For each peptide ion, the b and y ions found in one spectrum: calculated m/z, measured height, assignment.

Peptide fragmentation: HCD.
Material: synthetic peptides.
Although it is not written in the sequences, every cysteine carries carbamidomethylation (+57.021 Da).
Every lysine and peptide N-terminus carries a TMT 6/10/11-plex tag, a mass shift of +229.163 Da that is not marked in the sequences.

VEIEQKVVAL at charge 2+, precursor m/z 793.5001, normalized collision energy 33
203.139  1% y2
329.239  16% b1
458.281  17% b2
571.365  8% b3
593.366  33% b6(2+)
642.900  70% b7(2+)
692.434  100% b8(2+)
700.408  10% b4
727.953  63% b9(2+)
758.534  5% y5
828.466  4% b5
886.592  7% y6
1015.635  8% y7
1128.719  7% y8
1185.724  1% b6
1257.762  9% y9

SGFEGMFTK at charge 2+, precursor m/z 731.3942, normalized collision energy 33
317.202  50% b1
374.224  30% b2
376.276  76% y1
477.323  57% y2
521.292  48% b3
624.392  59% y3
650.335  99% b4
707.356  39% b5
755.432  23% y4
812.454  100% y5
838.397  50% b6
941.496  35% y6
985.465  34% b7
1086.513  21% b8
1088.565  19% y7
1145.586  39% y8

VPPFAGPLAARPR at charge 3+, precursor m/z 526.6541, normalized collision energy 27
175.119  5% y1
272.172  6% y2
285.677  2% y5(2+)
329.239  52% b1
390.746  18% y7(2+)
419.256  18% y8(2+)
426.291  2% b2
428.273  1% y3
454.775  6% y9(2+)
499.310  6% y4
570.347  8% y5
576.835  5% y11(2+)
625.362  100% y12(2+)
653.895  7% b11(2+)
670.413  8% b4
683.431  2% y6
702.422  2% b12(2+)
741.450  6% b5
780.484  3% y7
798.471  16% b6
837.505  2% y8

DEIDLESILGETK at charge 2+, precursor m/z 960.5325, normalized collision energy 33
345.197  52% b1
376.276  44% y1
474.240  72% b2
477.323  54% y2
587.324  25% b3
606.366  12% y3
663.387  54% y4
702.351  100% b4
776.472  33% y5
788.438  1% y12(2+)
815.435  20% b5
889.556  8% y6
944.477  30% b6
976.588  21% y7
1031.509  22% b7
1105.630  9% y8
1144.594  10% b8
1218.714  15% y9
1257.678  8% b9
1314.699  3% b10
1333.741  8% y10
1443.742  3% b11
1446.825  3% y11
1544.789  1% b12
1575.868  2% y12